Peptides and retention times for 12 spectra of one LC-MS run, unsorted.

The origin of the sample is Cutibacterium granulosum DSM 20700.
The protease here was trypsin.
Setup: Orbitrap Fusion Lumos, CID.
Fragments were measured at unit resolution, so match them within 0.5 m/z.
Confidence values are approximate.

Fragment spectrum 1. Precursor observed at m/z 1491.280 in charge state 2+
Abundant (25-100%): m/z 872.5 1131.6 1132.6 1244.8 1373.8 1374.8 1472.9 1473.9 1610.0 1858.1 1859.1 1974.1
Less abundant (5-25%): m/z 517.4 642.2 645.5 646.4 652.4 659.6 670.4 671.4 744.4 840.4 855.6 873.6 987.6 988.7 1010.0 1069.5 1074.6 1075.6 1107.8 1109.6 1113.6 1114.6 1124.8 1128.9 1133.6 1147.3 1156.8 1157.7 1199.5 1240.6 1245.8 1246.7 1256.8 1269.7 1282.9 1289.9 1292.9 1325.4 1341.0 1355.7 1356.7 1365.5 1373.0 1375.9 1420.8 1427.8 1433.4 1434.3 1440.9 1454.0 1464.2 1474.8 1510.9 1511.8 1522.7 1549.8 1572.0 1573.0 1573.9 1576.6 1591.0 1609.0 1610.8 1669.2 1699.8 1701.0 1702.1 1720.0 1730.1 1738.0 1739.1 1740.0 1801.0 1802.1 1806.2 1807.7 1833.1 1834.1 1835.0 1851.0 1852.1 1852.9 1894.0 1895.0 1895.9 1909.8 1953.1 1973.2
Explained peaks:
m/z 517.4: y4
m/z 645.5: y5
m/z 646.4: y5 isotope
m/z 652.4: b7-H2O
m/z 670.4: b7
m/z 671.4: b7 isotope
m/z 744.4: y6
m/z 855.6: y7-NH3
m/z 872.5: y7
m/z 873.6: y7 isotope
m/z 987.6: y8
m/z 988.7: y8 isotope
m/z 1074.6: y9
m/z 1075.6: y9 isotope
m/z 1113.6: y10-H2O
m/z 1124.8: b11
m/z 1131.6: y10
m/z 1132.6: y10 isotope
m/z 1156.8: y21++
m/z 1244.8: y11
m/z 1245.8: y11 isotope
m/z 1282.9: b13
m/z 1355.7: y12-H2O
m/z 1373.8: y12
m/z 1374.8: y12 isotope
m/z 1472.9: y13
m/z 1572.0: y14
m/z 1573.0: y14 isotope
m/z 1591.0: b16-H2O
m/z 1609.0: b16
m/z 1610.0: b16 isotope
m/z 1720.0: b17-H2O
m/z 1738.0: b17
m/z 1801.0: y16
m/z 1802.1: y16 isotope
m/z 1833.1: b18-H2O
m/z 1834.1: b18-NH3
m/z 1835.0: b18-NH3 isotope
m/z 1851.0: b18
m/z 1852.1: b18 isotope
m/z 1858.1: y17
m/z 1859.1: y17 isotope
m/z 1973.2: y18
m/z 1974.1: y18 isotope
Possible sequences:
1. AVLDTGLPELDGTQVVELGSDQVQIQTR - 0.99
tR = 72.8 min

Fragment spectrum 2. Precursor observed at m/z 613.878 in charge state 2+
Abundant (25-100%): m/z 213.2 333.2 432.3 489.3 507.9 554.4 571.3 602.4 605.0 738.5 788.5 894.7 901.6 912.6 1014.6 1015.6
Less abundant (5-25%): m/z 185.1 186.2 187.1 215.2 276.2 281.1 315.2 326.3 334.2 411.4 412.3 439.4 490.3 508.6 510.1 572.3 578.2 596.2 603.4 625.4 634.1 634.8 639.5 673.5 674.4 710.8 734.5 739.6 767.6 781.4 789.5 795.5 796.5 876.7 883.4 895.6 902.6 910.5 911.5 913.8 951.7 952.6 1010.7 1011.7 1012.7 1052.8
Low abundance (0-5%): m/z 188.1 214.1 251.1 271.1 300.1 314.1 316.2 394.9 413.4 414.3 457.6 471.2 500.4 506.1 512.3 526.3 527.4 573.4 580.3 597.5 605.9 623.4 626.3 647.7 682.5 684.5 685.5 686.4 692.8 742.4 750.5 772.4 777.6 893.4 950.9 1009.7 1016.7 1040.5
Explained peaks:
m/z 185.1: a2
m/z 213.2: b2
m/z 276.2: y2
m/z 315.2: y3-H2O
m/z 326.3: b3
m/z 333.2: y3
m/z 411.4: a4
m/z 432.3: y4
m/z 439.4: b4
m/z 489.3: y5
m/z 490.3: y5 isotope
m/z 507.9: y10++
m/z 554.4: b5
m/z 602.4: y6
m/z 603.4: y6 isotope
m/z 605.0: precursor-H2O++
m/z 625.4: b6
m/z 626.3: b6 isotope
m/z 673.5: y7
m/z 674.4: y7 isotope
m/z 738.5: b7
m/z 739.6: b7 isotope
m/z 777.6: b8-H2O
m/z 788.5: y8
m/z 789.5: y8 isotope
m/z 795.5: b8
m/z 796.5: b8 isotope
m/z 876.7: b9-H2O
m/z 894.7: b9
m/z 895.6: b9 isotope
m/z 901.6: y9
m/z 902.6: y9 isotope
m/z 951.7: b10
m/z 952.6: b10 isotope
m/z 1014.6: y10
m/z 1015.6: y10 isotope
m/z 1052.8: b11
Possible sequences:
1. LVLLDALGVGTR - 0.99
tR = 68.3 min

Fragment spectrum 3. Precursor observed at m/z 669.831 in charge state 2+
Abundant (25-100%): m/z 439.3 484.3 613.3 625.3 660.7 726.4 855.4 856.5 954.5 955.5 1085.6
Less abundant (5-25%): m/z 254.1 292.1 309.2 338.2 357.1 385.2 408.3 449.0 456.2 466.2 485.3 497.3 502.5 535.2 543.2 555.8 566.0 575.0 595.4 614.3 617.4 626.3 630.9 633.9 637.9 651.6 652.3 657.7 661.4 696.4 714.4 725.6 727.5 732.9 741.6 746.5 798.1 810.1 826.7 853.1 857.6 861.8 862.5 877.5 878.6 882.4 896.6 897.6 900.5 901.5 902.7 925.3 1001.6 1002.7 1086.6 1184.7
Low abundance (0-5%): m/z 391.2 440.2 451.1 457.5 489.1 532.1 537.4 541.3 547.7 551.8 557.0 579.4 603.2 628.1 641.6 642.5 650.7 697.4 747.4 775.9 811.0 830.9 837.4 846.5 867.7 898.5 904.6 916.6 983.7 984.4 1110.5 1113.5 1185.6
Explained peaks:
m/z 254.1: b3
m/z 338.2: y2
m/z 357.1: a4
m/z 385.2: b4
m/z 439.3: y3
m/z 440.2: y3 isotope
m/z 466.2: b5-H2O
m/z 484.3: b5
m/z 485.3: b5 isotope
m/z 613.3: b6
m/z 614.3: b6 isotope
m/z 625.3: y4
m/z 626.3: y4 isotope
m/z 660.7: precursor-H2O++
m/z 696.4: b7-H2O
m/z 697.4: b7-H2O isotope
m/z 714.4: b7
m/z 726.4: y5
m/z 727.5: y5 isotope
m/z 837.4: y6-H2O
m/z 855.4: y6
m/z 856.5: y6 isotope
m/z 882.4: b8-H2O
m/z 900.5: b8
m/z 901.5: b8 isotope
m/z 954.5: y7
m/z 955.5: y7 isotope
m/z 1001.6: b9
m/z 1002.7: b9 isotope
m/z 1085.6: y8
m/z 1086.6: y8 isotope
Possible sequences:
1. GPVMVETWTYR - 0.99
tR = 50.0 min

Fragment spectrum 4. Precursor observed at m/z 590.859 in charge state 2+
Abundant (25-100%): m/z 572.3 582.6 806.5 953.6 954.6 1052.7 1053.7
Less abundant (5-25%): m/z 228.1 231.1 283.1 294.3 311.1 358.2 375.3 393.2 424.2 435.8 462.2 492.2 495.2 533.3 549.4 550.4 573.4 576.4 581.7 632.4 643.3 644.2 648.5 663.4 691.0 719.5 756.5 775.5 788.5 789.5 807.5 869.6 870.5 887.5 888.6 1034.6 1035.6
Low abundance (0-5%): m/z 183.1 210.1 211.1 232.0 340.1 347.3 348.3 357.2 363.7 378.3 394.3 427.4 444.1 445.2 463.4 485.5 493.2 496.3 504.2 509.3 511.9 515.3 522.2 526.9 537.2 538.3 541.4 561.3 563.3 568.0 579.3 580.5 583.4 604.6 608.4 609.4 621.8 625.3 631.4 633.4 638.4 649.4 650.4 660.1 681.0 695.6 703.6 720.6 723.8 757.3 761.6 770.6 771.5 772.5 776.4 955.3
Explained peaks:
m/z 211.1: b2-NH3
m/z 228.1: b2
m/z 294.3: y2
m/z 347.3: a3
m/z 358.2: b3-NH3
m/z 393.2: y3
m/z 394.3: y3 isotope
m/z 462.2: b4
m/z 463.4: b4 isotope
m/z 515.3: b5-H2O
m/z 533.3: b5
m/z 549.4: y5
m/z 550.4: y5 isotope
m/z 581.7: precursor-H2O++
m/z 631.4: y6-NH3
m/z 632.4: b6
m/z 633.4: b6 isotope
m/z 648.5: y6
m/z 649.4: y6 isotope
m/z 719.5: y7
m/z 720.6: y7 isotope
m/z 770.6: b8-H2O
m/z 788.5: b8
m/z 806.5: y8
m/z 807.5: y8 isotope
m/z 869.6: b9-H2O
m/z 887.5: b9
m/z 888.6: b9 isotope
m/z 953.6: y9
m/z 954.6: y9 isotope
m/z 1034.6: b10
m/z 1052.7: y10
m/z 1053.7: y10 isotope
Possible sequences:
1. KVFSAVGVVFK - 0.99
tR = 41.5 min

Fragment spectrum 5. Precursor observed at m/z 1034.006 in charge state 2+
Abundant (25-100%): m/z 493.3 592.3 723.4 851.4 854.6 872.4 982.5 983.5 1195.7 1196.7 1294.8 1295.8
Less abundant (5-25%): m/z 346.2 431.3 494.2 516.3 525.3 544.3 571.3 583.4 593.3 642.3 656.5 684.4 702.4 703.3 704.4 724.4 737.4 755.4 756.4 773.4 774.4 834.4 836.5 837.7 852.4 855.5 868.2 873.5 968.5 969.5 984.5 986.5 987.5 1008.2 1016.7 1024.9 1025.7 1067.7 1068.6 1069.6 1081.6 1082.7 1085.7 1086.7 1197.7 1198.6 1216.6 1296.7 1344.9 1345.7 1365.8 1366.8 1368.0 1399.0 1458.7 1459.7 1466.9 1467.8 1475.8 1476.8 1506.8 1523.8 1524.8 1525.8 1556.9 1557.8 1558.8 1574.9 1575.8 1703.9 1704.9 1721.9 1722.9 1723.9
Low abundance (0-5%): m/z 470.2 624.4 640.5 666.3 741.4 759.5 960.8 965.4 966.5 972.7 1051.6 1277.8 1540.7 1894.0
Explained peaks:
m/z 346.2: y3
m/z 431.3: b4
m/z 493.3: y4
m/z 494.2: y4 isotope
m/z 516.3: a5
m/z 544.3: b5
m/z 583.4: b6-H2O
m/z 592.3: y5
m/z 593.3: y5 isotope
m/z 684.4: b7-H2O
m/z 702.4: b7
m/z 723.4: y6
m/z 724.4: y6 isotope
m/z 755.4: b8-H2O
m/z 756.4: b8-H2O isotope
m/z 773.4: b8
m/z 774.4: b8 isotope
m/z 834.4: y7-NH3
m/z 851.4: y7
m/z 852.4: y7 isotope
m/z 854.6: b9-H2O
m/z 855.5: b9-H2O isotope
m/z 872.4: b9
m/z 873.5: b9 isotope
m/z 968.5: b10-H2O
m/z 969.5: b10-NH3
m/z 982.5: y8
m/z 983.5: y8 isotope
m/z 986.5: b10
m/z 1067.7: b11-H2O
m/z 1081.6: y9
m/z 1082.7: y9 isotope
m/z 1085.7: b11
m/z 1195.7: y10
m/z 1196.7: y10 isotope
m/z 1216.6: b12
m/z 1277.8: y11-NH3
m/z 1294.8: y11
m/z 1295.8: y11 isotope
m/z 1365.8: y12
m/z 1366.8: y12 isotope
m/z 1458.7: b14-NH3
m/z 1459.7: b14-NH3 isotope
m/z 1466.9: y13
m/z 1475.8: b14
m/z 1476.8: b14 isotope
m/z 1506.8: y14-NH3
m/z 1523.8: y14
m/z 1524.8: y14 isotope
m/z 1556.9: b15-H2O
m/z 1557.8: b15-NH3
m/z 1558.8: b15-NH3 isotope
m/z 1574.9: b15
m/z 1575.8: b15 isotope
m/z 1703.9: b16-H2O
m/z 1704.9: b16-NH3
m/z 1721.9: b16
Possible sequences:
1. ISDDLGTAVNVMQMVFGNR - 0.99
tR = 79.0 min

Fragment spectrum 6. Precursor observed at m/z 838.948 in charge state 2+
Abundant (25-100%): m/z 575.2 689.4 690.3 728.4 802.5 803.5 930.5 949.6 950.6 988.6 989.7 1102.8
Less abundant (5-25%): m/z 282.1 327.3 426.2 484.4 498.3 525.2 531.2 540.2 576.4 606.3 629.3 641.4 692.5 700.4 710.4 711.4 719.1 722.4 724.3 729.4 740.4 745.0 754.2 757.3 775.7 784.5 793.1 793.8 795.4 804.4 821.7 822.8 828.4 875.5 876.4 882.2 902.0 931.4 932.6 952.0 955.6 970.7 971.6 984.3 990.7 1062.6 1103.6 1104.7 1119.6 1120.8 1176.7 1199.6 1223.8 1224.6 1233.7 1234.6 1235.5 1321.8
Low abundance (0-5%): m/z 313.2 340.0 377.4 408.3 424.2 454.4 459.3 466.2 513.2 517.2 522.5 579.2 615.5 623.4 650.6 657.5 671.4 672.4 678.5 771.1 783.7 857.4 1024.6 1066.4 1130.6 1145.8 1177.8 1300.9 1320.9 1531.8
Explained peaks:
m/z 377.4: y3
m/z 426.2: b5-H2O
m/z 575.2: y5
m/z 576.4: y5 isotope
m/z 615.5: b8
m/z 671.4: y6-H2O
m/z 672.4: y6-NH3
m/z 689.4: y6
m/z 690.3: y6 isotope
m/z 710.4: b9-H2O
m/z 711.4: b9-H2O isotope
m/z 728.4: b9
m/z 729.4: b9 isotope
m/z 754.2: y15++
m/z 784.5: y7-H2O
m/z 802.5: y7
m/z 803.5: y7 isotope
m/z 875.5: b10
m/z 876.4: b10 isotope
m/z 949.6: y8
m/z 950.6: y8 isotope
m/z 970.7: b11-H2O
m/z 971.6: b11-H2O isotope
m/z 988.6: b11
m/z 989.7: b11 isotope
m/z 1062.6: y9
m/z 1119.6: y10
m/z 1120.8: y10 isotope
m/z 1176.7: y11
m/z 1177.8: y11 isotope
m/z 1233.7: y12
m/z 1234.6: y12 isotope
m/z 1300.9: b14
m/z 1320.9: y13
Possible sequences:
1. GIVSSGGGIFINPTTEK - 0.99
tR = 52.7 min

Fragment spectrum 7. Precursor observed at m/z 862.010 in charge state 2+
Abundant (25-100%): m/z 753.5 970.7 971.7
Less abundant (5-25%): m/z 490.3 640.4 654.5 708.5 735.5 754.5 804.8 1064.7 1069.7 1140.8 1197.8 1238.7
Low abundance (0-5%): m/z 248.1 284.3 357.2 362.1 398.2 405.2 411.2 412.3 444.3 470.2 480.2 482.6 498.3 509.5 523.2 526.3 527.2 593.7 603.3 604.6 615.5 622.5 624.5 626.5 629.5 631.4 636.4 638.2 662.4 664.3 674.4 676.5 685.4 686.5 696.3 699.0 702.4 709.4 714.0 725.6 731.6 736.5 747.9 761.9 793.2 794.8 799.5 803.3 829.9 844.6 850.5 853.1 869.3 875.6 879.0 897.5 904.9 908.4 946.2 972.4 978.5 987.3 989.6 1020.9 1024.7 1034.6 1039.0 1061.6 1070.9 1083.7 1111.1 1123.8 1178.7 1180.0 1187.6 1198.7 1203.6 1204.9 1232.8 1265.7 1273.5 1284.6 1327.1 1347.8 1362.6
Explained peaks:
m/z 498.3: a5
m/z 526.3: b5
m/z 626.5: a7
m/z 636.4: b7-H2O
m/z 654.5: b7
m/z 725.6: a8
m/z 735.5: b8-H2O
m/z 736.5: b8-H2O isotope
m/z 753.5: b8
m/z 754.5: b8 isotope
m/z 850.5: b9
m/z 853.1: precursor-H2O++
m/z 970.7: y9
m/z 971.7: y9 isotope
m/z 1069.7: y10
m/z 1140.8: y11
m/z 1197.8: y12
m/z 1198.7: y12 isotope
Possible sequences:
1. LGLLEGAVPSTNLIVAR - 0.99
tR = 67.3 min

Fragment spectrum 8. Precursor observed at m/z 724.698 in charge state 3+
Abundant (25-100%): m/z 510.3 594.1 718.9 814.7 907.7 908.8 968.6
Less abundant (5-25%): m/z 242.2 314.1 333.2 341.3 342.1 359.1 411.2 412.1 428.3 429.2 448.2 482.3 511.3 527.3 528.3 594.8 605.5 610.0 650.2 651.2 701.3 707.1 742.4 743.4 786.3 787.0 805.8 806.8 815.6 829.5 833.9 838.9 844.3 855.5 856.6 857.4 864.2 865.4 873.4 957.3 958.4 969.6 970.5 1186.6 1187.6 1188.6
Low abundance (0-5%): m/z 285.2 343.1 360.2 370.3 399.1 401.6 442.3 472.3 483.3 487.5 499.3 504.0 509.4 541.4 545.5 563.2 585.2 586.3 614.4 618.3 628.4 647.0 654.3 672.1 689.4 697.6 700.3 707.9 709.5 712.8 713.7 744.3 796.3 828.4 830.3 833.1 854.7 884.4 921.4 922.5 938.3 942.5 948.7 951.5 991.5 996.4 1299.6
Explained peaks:
m/z 333.2: y3
m/z 342.1: b3-NH3
m/z 359.1: b3
m/z 360.2: b3 isotope
m/z 448.2: y4
m/z 528.3: b5-NH3
m/z 563.2: y5
m/z 594.1: y10++
m/z 689.4: b7
m/z 700.3: y6
m/z 707.1: y12++
m/z 718.9: precursor-H2O+++
m/z 742.4: y13++ or b8-H2O
m/z 786.3: y14++
m/z 814.7: y15++
m/z 829.5: y7
m/z 830.3: y7 isotope
m/z 864.2: y16++
m/z 873.4: b9
m/z 907.7: y17++
m/z 942.5: y8
m/z 957.3: y18++
m/z 968.6: b10-H2O
m/z 1186.6: y10
m/z 1299.6: y11
Possible sequences:
1. QMVSVGSALIPFLEHDDASR - 0.99
tR = 68.0 min

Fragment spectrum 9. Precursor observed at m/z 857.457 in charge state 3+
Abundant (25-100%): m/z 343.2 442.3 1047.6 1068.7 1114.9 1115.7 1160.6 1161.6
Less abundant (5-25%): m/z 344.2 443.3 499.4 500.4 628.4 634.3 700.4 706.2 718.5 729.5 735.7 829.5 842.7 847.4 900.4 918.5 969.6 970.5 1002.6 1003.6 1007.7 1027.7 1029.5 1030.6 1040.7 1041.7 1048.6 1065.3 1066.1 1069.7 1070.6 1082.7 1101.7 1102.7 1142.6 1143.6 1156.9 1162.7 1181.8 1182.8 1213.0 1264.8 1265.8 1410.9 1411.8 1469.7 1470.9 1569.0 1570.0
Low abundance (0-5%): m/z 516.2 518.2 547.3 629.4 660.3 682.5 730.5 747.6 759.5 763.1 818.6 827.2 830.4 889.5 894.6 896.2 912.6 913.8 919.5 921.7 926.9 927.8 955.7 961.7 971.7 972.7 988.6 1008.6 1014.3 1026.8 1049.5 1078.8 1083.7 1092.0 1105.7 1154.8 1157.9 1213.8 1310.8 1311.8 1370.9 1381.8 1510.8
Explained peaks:
m/z 343.2: y3
m/z 442.3: y4
m/z 443.3: y4 isotope
m/z 499.4: y5
m/z 500.4: y5 isotope
m/z 518.2: b5
m/z 628.4: y6
m/z 700.4: b7-H2O
m/z 706.2: y13++
m/z 718.5: b7
m/z 729.5: y7
m/z 730.5: y7 isotope
m/z 827.2: y15++
m/z 829.5: b8-H2O
m/z 830.4: b8-H2O isotope
m/z 842.7: y8
m/z 847.4: b8
m/z 918.5: b9
m/z 919.5: b9 isotope
m/z 1002.6: y9
m/z 1003.6: y9 isotope
m/z 1029.5: b10-H2O
m/z 1030.6: b10-H2O isotope
m/z 1047.6: b10
m/z 1048.6: b10 isotope
m/z 1065.3: b20++
m/z 1082.7: y20-H2O++
m/z 1101.7: y10
m/z 1102.7: y10 isotope
m/z 1114.9: b21++
m/z 1142.6: b11-H2O
m/z 1143.6: b11-H2O isotope
m/z 1160.6: b11
m/z 1161.6: b11 isotope
m/z 1370.9: b13
m/z 1410.9: y13
m/z 1411.8: y13 isotope
m/z 1469.7: b14
m/z 1470.9: b14 isotope
m/z 1569.0: b15
m/z 1570.0: b15 isotope
Possible sequences:
1. SAVMESIEAEIPLVVC(cam)ITEGVPVK - 0.99
tR = 79.8 min

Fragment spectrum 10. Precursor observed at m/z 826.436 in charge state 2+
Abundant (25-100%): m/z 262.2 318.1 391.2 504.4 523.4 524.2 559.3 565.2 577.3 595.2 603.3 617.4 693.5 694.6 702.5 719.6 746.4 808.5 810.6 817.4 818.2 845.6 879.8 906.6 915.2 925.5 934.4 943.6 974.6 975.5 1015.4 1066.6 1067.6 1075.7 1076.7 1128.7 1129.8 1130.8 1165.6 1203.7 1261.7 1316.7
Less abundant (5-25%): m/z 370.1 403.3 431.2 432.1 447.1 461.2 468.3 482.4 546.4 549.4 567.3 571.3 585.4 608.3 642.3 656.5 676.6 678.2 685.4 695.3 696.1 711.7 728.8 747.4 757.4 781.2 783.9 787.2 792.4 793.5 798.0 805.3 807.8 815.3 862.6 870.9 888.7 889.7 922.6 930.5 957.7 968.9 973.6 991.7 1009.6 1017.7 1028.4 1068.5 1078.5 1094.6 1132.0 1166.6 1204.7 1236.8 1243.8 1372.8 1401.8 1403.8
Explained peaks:
m/z 262.2: y2
m/z 391.2: y3
m/z 431.2: b4-H2O
m/z 504.4: y4
m/z 549.4: a5
m/z 559.3: b5-H2O
m/z 577.3: b5
m/z 617.4: y5
m/z 702.5: y12++
m/z 746.4: y6
m/z 747.4: y6 isotope
m/z 817.4: precursor-H2O++
m/z 845.6: y7
m/z 906.6: b8
m/z 974.6: y8
m/z 975.5: y8 isotope
m/z 1075.7: y9
m/z 1076.7: y9 isotope
m/z 1203.7: y10
m/z 1204.7: y10 isotope
m/z 1243.8: b11-H2O
m/z 1261.7: b11
m/z 1316.7: y11
m/z 1372.8: b12-H2O
m/z 1403.8: y12
Possible sequences:
1. FTSLQTEVELLESR - 0.99
tR = 66.2 min

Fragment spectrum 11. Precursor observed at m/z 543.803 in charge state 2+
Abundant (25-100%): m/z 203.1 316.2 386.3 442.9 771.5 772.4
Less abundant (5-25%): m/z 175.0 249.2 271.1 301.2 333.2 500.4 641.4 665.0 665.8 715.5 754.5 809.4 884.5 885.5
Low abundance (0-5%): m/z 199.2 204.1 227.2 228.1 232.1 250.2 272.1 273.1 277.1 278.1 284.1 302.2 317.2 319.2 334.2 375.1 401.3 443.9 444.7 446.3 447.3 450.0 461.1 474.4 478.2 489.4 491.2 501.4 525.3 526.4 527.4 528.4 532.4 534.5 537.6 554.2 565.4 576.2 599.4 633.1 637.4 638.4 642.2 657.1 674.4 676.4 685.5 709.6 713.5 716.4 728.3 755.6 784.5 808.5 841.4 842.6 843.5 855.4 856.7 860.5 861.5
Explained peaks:
m/z 175.0: y1 or a2
m/z 203.1: b2
m/z 232.1: y2
m/z 316.2: b3
m/z 333.2: y3
m/z 386.3: y7++
m/z 442.9: y8++
m/z 446.3: y4
m/z 447.3: y4 isotope
m/z 527.4: y5-H2O
m/z 641.4: b6
m/z 642.2: b6 isotope
m/z 771.5: y7
m/z 772.4: y7 isotope
m/z 855.4: b8
m/z 884.5: y8
m/z 885.5: y8 isotope
Possible sequences:
1. AMLPEVLTGR - 0.99
tR = 51.6 min

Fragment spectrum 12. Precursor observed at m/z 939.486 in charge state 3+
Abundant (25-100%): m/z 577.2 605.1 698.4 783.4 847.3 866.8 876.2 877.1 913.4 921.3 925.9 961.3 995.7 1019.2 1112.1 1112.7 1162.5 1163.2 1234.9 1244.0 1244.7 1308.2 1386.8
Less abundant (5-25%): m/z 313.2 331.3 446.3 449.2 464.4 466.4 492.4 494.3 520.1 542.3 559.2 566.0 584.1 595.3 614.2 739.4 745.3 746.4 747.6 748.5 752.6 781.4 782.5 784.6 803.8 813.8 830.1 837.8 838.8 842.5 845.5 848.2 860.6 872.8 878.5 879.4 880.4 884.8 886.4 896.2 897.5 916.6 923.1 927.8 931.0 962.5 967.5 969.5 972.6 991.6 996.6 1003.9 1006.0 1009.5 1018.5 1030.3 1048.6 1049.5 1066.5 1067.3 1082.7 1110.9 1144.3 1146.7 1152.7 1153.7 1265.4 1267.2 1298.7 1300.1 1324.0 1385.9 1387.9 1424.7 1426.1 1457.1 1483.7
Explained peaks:
m/z 313.2: b3-H2O or y5++
m/z 331.3: b3
m/z 494.3: b4
m/z 595.3: b5
m/z 605.1: y11++
m/z 747.6: y14++
m/z 781.4: b6
m/z 782.5: b6 isotope
m/z 783.4: y7
m/z 784.6: y7 isotope
m/z 876.2: y17++
m/z 878.5: b7-H2O
m/z 879.4: b7-NH3
m/z 925.9: y18++
m/z 961.3: y19++
m/z 967.5: b8
m/z 995.7: y9
m/z 996.6: y9 isotope
m/z 1048.6: b9-H2O
m/z 1049.5: b9-H2O isotope
m/z 1066.5: b9
m/z 1162.5: y22++
m/z 1244.0: y23++
Possible sequences:
1. TTQYTWDAVGSLVSVGRPDGTVLTHR - 0.99
tR = 60.6 min